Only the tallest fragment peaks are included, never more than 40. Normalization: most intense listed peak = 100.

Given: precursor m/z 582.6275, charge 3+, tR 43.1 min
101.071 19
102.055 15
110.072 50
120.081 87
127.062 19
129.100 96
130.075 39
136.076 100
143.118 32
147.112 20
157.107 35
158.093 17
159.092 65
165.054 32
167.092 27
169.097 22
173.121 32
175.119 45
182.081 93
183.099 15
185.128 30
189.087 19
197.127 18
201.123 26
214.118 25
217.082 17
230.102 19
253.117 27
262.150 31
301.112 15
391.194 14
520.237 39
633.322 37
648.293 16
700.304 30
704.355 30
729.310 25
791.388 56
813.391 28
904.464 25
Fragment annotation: y1 = 175.119, y2 = 262.150, y3 = 391.194, y4 = 520.237, y5 = 633.322, y6 = 704.355, y7 = 791.388, y8 = 904.464, b2 = 301.112, b6 = 729.310, y1-H2O = 157.107, y1-NH3 = 158.093, imm(E) = 102.055
Peptide: (+57.02)-NEKDNALLSAIEESR
Confidence: likely
Alternatives: nothing close
Measured neutral mass: 1744.861 Da

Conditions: Sample origin: Homo sapiens. The sample: strain: U2OS; material: cells; genotype: stable expression of 3xFlag-tagged C3orf33; treatment: anti-Flag affinity purification; medium: DMEM high glucose with 10% FBS; extract: anti-Flag bead eluate (3xFlag peptide competition). Peptides were generated by digestion with trypsin. Tandem mass spectra were obtained on Q Exactive.